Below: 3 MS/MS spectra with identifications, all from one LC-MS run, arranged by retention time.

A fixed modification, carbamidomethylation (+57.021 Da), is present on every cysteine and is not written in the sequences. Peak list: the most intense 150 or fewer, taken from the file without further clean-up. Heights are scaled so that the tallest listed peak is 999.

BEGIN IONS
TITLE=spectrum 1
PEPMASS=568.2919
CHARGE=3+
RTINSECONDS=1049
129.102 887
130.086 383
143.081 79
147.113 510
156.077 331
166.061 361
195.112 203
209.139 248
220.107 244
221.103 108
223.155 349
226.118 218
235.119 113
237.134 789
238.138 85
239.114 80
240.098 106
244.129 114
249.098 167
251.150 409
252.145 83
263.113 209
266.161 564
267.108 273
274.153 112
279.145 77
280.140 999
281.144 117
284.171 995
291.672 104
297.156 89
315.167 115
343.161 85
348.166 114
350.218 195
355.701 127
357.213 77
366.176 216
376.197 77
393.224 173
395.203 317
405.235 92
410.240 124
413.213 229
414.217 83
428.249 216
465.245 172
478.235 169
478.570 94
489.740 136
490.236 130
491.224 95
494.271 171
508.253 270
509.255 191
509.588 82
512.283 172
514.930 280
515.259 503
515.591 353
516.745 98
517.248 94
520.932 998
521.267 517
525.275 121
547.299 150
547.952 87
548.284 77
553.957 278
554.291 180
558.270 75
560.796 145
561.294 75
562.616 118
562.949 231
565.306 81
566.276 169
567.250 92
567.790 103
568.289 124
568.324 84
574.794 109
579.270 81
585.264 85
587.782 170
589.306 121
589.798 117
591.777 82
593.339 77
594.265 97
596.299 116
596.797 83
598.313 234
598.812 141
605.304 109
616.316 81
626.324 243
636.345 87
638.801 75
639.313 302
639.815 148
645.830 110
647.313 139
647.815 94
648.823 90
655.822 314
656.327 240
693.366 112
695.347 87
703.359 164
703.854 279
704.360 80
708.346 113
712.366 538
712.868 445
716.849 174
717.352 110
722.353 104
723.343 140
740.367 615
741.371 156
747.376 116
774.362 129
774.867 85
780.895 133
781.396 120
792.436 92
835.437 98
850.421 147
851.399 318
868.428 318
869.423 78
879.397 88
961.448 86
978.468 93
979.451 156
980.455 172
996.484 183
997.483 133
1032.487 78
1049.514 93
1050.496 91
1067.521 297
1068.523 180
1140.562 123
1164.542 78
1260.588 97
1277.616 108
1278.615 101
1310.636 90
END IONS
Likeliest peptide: [Carbamyl]-VHLDKAQQNNVEHK
How sure: very high
Intensity explained: 62%; Species: Homo sapiens; Neutral mass: 1701.854 Da
Peak identities: y1-H2O at 129.10; y1-NH3 at 130.09; b1 at 143.08; y1 at 147.11; internal-HL-CO at 223.16; internal-EH-CO at 239.11; internal-DK at 244.13; internal-EH-H2O at 249.10; internal-HL at 251.15; a2 at 252.15; y2-H2O at 266.16; internal-EH at 267.11; b2 at 280.14; b2 isotope at 281.14; y2 at 284.17; internal-DKA at 315.17; internal-NVE at 343.16; internal-LDK at 357.21; internal-HLD at 366.18; b3 at 393.22; y3-H2O at 395.20; y3 at 413.21; y3 isotope at 414.22; internal-LDKA at 428.25; y8-H2O++ at 489.74; b4-H2O at 490.24; y4-H2O at 494.27; b4 at 508.25; b4 isotope at 509.26; y4 at 512.28; y13+++ at 520.93; y13+++ isotope at 521.27; precursor-NH3+++ at 562.62; precursor-NH3+++ isotope at 562.95; precursor+++ at 568.29; b10-NH3++ at 587.78; y10-H2O++ at 589.31; y10-NH3++ at 589.80; b10++ at 596.30; b10++ isotope at 596.80; y10++ at 598.31; y10++ isotope at 598.81; y5 at 626.32; b5 at 636.35; b11++ at 645.83; y11-NH3++ at 647.31; y11-NH3++ isotope at 647.82; y11++ at 655.82; y11++ isotope at 656.33; y12-H2O++ at 703.36; y12-NH3++ at 703.85; y12-NH3++ isotope at 704.36; y12++ at 712.37; y12++ isotope at 712.87; y6-H2O at 722.35; y6-NH3 at 723.34; y6 at 740.37; y6 isotope at 741.37; y13++ at 780.90; y13++ isotope at 781.40; b7 at 835.44; y7-H2O at 850.42; y7-NH3 at 851.40; y7 at 868.43; y7 isotope at 869.42; y8-H2O at 978.47; y8-NH3 at 979.45; y8-NH3 isotope at 980.46; y8 at 996.48; y8 isotope at 997.48; y9-H2O at 1049.51; y9-NH3 at 1050.50; y9 at 1067.52; y9 isotope at 1068.52; y11 at 1310.64

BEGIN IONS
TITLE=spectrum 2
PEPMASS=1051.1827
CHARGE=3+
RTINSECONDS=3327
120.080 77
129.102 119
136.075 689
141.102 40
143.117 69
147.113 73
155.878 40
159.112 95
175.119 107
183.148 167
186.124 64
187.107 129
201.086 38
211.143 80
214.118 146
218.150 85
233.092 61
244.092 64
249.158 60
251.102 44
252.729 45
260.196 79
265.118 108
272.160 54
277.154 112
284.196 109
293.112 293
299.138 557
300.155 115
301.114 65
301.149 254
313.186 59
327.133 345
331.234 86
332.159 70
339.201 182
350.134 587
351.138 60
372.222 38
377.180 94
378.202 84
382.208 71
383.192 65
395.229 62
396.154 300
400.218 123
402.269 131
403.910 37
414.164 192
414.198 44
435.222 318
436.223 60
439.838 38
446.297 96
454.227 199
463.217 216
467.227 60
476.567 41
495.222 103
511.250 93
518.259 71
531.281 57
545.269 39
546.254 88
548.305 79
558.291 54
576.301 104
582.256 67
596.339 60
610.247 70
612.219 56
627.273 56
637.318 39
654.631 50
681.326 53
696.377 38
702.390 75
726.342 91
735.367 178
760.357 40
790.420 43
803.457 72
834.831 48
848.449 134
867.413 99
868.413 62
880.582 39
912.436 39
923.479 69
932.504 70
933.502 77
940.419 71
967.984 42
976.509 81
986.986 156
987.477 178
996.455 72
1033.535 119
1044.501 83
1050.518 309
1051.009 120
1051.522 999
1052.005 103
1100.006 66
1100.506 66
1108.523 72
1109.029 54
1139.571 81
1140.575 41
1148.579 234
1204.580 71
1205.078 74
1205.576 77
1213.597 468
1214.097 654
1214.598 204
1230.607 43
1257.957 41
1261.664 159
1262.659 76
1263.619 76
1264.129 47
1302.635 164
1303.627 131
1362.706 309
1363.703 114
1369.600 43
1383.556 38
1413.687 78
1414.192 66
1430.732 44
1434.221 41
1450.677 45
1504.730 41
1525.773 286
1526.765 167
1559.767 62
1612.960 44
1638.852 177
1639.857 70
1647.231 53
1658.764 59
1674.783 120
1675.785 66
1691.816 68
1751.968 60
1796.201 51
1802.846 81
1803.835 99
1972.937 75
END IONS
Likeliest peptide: YYSVNVPIQDGIQDEKYYQICESVLK
How sure: very high
Intensity explained: 41%; Species: Homo sapiens; Neutral mass: 3150.526 Da
Peak identities: y1-H2O at 129.10; Y immonium at 136.08; y1 at 147.11; y2 at 260.20; a2 at 299.14; internal-QDG at 301.11; internal-SVN at 301.15; internal-VNV at 313.19; b2 at 327.13; internal-PIQ at 339.20; b3-H2O at 396.15; internal-SVNV at 400.22; b3 at 414.16; internal-IQDG at 414.20; y4 at 446.30; internal-PIQD at 454.23; b4-H2O at 495.22; internal-PIQDG at 511.25; b5-NH3 at 610.25; b5 at 627.27; b6 at 726.34; y6 at 735.37; y7 at 848.45; y8 at 976.51; y16++ at 986.99; y17++ at 1044.50; y18-NH3++ at 1100.01; y18-NH3++ isotope at 1100.51; y18++ at 1108.52; y18++ isotope at 1109.03; y9 at 1139.57; y9 isotope at 1140.58; y20-H2O++ at 1204.58; y20-H2O++ isotope at 1205.08; y20-H2O++ 2nd isotope at 1205.58; y20++ at 1213.60; y20++ isotope at 1214.10; y20++ 2nd isotope at 1214.60; y10 at 1302.64; y10 isotope at 1303.63; y11-NH3 at 1413.69; y11 at 1430.73; y12 at 1559.77; y13 at 1674.78; y13 isotope at 1675.79; y14 at 1802.85; y14 isotope at 1803.84; y16 at 1972.94

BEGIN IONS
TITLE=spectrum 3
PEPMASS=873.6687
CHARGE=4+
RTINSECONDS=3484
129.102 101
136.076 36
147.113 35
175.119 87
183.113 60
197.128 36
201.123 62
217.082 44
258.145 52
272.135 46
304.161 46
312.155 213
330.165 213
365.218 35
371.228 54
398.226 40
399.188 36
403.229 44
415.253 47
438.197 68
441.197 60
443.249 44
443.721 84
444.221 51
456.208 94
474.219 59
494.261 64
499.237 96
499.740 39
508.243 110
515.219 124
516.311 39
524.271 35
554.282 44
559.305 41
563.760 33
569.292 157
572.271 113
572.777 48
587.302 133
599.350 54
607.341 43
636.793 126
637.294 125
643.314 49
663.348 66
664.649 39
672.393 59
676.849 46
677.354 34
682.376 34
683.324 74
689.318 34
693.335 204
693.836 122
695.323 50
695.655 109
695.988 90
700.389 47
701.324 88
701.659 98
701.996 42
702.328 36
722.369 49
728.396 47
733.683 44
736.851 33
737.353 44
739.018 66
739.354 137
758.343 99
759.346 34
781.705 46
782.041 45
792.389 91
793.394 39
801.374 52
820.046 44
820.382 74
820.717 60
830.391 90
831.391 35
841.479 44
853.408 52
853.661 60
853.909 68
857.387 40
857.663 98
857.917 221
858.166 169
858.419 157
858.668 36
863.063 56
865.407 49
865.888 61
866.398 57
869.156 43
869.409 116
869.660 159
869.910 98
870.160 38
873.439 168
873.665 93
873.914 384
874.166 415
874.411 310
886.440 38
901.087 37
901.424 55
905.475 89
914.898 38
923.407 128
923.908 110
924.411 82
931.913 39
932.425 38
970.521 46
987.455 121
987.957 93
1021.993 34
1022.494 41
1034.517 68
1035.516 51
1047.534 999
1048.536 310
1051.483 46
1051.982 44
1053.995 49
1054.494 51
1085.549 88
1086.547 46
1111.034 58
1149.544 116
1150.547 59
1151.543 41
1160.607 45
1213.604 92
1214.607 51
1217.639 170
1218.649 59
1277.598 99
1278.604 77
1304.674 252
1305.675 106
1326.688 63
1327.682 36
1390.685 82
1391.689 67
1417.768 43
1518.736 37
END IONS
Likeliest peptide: RDAGDKDKEQELSEEDKQLQDELEM[Oxidation]LVER
How sure: very high
Intensity explained: 50%; Species: Homo sapiens; Neutral mass: 3490.646 Da
Peak identities: y1 at 175.12; b2 at 272.14; y2 at 304.16; internal-ELS-H2O at 312.16; internal-ELS at 330.17; y3 at 403.23; b8++ at 443.72; b8++ isotope at 444.22; b9-H2O++ at 499.24; b9-H2O++ isotope at 499.74; b9++ at 508.24; b5 at 515.22; y4 at 516.31; b10-NH3++ at 563.76; b10++ at 572.27; b10++ isotope at 572.78; y5-CH4SO at 599.35; b11++ at 636.79; b11++ isotope at 637.29; b6 at 643.31; y5 at 663.35; b12++ at 693.34; b12++ isotope at 693.84; b18+++ at 701.32; b18+++ isotope at 701.66; b18+++ 2nd isotope at 702.00; b18+++ 3rd isotope at 702.33; y6-CH4SO at 728.40; b13++ at 736.85; b13++ isotope at 737.35; b19+++ at 739.02; b19+++ isotope at 739.35; b7 at 758.34; b7 isotope at 759.35; b20+++ at 781.71; b20+++ isotope at 782.04; y6 at 792.39; y6 isotope at 793.39; b14++ at 801.37; b21+++ at 820.05; b21+++ isotope at 820.38; b21+++ 2nd isotope at 820.72; y7-CH4SO at 841.48; b15-NH3++ at 857.39; precursor-CH4SO++++ at 857.66; precursor-CH4SO++++ isotope at 857.92; precursor-CH4SO++++ 2nd isotope at 858.17; precursor-CH4SO++++ 3rd isotope at 858.42; b22+++ at 863.06; b15++ at 865.89; precursor-H2O++++ at 869.16; y21+++ at 869.41; precursor++++ at 873.67; b8 at 886.44; y7 at 905.48; b16-NH3++ at 914.90; b16++ at 923.41; b16++ isotope at 923.91; b16++ 2nd isotope at 924.41; y8-CH4SO at 970.52; b17++ at 987.46; b17++ isotope at 987.96; y17-CH4SO++ at 1021.99; y17-CH4SO++ isotope at 1022.49; y8 at 1034.52; y8 isotope at 1035.52; b18++ at 1051.48; b18++ isotope at 1051.98; y17++ at 1054.00; y17++ isotope at 1054.49; y9-CH4SO at 1085.55; y9-CH4SO isotope at 1086.55; y9 at 1149.54; y9 isotope at 1150.55; y9 2nd isotope at 1151.54; y10-CH4SO at 1213.60; y10-CH4SO isotope at 1214.61; y10 at 1277.60; y10 isotope at 1278.60; y11-CH4SO at 1326.69; y11-CH4SO isotope at 1327.68; y11 at 1390.69; y11 isotope at 1391.69; y12 at 1518.74

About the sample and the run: Source species: Homo sapiens. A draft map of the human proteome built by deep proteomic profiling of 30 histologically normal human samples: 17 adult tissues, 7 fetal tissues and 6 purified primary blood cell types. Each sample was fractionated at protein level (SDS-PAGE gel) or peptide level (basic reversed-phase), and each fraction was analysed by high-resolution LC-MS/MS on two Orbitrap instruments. Sample conditions: clinical group: histologically normal; time: fetal; material: testis; extract: basic reversed-phase peptide fractionation; method: basic reversed-phase fractionation, LTQ Orbitrap Elite; fraction: 09. The enzyme used for digestion was trypsin. Fragmentation was done with HCD.